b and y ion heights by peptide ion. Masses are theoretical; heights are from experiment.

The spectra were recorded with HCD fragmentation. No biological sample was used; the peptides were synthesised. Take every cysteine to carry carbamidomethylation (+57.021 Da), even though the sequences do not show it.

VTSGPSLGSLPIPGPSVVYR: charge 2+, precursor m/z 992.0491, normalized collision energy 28
  x = 874.478 relInt = 100 annotation = y8+
  x = 1084.615 relInt = 98 annotation = y10+
  x = 1341.753 relInt = 31 annotation = y13+
  x = 899.483 relInt = 13 annotation = b10+
  x = 1109.620 relInt = 12 annotation = b12+
  x = 1197.699 relInt = 11 annotation = y11+
  x = 642.346 relInt = 8 annotation = b7+
  x = 1284.731 relInt = 8 annotation = y12+
  x = 699.367 relInt = 6 annotation = b8+
  x = 819.964 relInt = 6 annotation = y16++
  x = 786.399 relInt = 5 annotation = b9+
  x = 175.119 relInt = 4 annotation = y1+
  x = 338.182 relInt = 4 annotation = y2+
  x = 437.251 relInt = 4 annotation = y3+
  x = 442.230 relInt = 4 annotation = b5+
  x = 720.404 relInt = 4 annotation = y6+
  x = 777.425 relInt = 4 annotation = y7+
  x = 848.475 relInt = 3 annotation = y17++
  x = 987.562 relInt = 3 annotation = y9+
  x = 996.536 relInt = 3 annotation = b11+
  x = 891.991 relInt = 2 annotation = y18++
  x = 1454.837 relInt = 2 annotation = y14+
  x = 671.380 relInt = 1 annotation = y13++

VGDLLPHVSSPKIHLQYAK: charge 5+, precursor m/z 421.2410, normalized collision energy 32
  x = 535.635 relInt = 100 annotation = y14+++
  x = 503.284 relInt = 90 annotation = y13+++
  x = 685.893 relInt = 65 annotation = y12++
  x = 636.359 relInt = 41 annotation = y11++
  x = 759.415 relInt = 38 annotation = y6+
  x = 549.327 relInt = 34 annotation = y9++
  x = 622.356 relInt = 32 annotation = y5+
  x = 380.211 relInt = 31 annotation = y6++
  x = 147.113 relInt = 25 annotation = y1+
  x = 754.423 relInt = 25 annotation = y13++
  x = 381.213 relInt = 24 annotation = y3+
  x = 802.949 relInt = 23 annotation = y14++
  x = 509.272 relInt = 18 annotation = y4+
  x = 218.150 relInt = 16 annotation = y2+
  x = 872.499 relInt = 15 annotation = y7+
  x = 573.330 relInt = 14 annotation = y15+++
  x = 436.753 relInt = 11 annotation = y7++
  x = 592.843 relInt = 10 annotation = y10++
  x = 157.097 relInt = 9 annotation = b2+
  x = 1097.647 relInt = 9 annotation = y9+
  x = 272.124 relInt = 8 annotation = b3+
  x = 1271.711 relInt = 7 annotation = y11+
  x = 500.801 relInt = 6 annotation = y8++
  x = 649.367 relInt = 3 annotation = y17+++
  x = 1000.594 relInt = 3 annotation = y8+
  x = 1184.679 relInt = 3 annotation = y10+
  x = 1370.779 relInt = 3 annotation = y12+
  x = 668.374 relInt = 2 annotation = y18+++
  x = 385.208 relInt = 1 annotation = b4+

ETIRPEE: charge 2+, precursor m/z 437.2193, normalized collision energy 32
  x = 530.257 relInt = 100 annotation = y4+
  x = 643.341 relInt = 81 annotation = y5+
  x = 374.156 relInt = 44 annotation = y3+
  x = 148.060 relInt = 43 annotation = y1+
  x = 744.389 relInt = 16 annotation = y6+
  x = 726.378 relInt = 13 annotation = b6+
  x = 277.103 relInt = 6 annotation = y2+
  x = 231.098 relInt = 4 annotation = b2+

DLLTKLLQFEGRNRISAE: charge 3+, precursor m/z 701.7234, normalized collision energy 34
  x = 881.484 relInt = 100 annotation = y15++
  x = 766.913 relInt = 76 annotation = y13++
  x = 229.118 relInt = 72 annotation = b2+
  x = 830.960 relInt = 56 annotation = y14++
  x = 710.371 relInt = 43 annotation = y12++
  x = 938.026 relInt = 41 annotation = y16++
  x = 342.202 relInt = 21 annotation = b3+
  x = 451.744 relInt = 18 annotation = y8++
  x = 653.829 relInt = 15 annotation = y11++
  x = 148.060 relInt = 12 annotation = y1+
  x = 443.250 relInt = 12 annotation = b4+
  x = 589.799 relInt = 5 annotation = y10++
  x = 219.098 relInt = 4 annotation = y2+
  x = 684.429 relInt = 4 annotation = b6+
  x = 571.345 relInt = 2 annotation = b5+
  x = 689.358 relInt = 2 annotation = y6+
  x = 516.265 relInt = 1 annotation = y9++
  x = 575.315 relInt = 1 annotation = y5+
  x = 797.513 relInt = 1 annotation = b7+
  x = 902.480 relInt = 1 annotation = y8+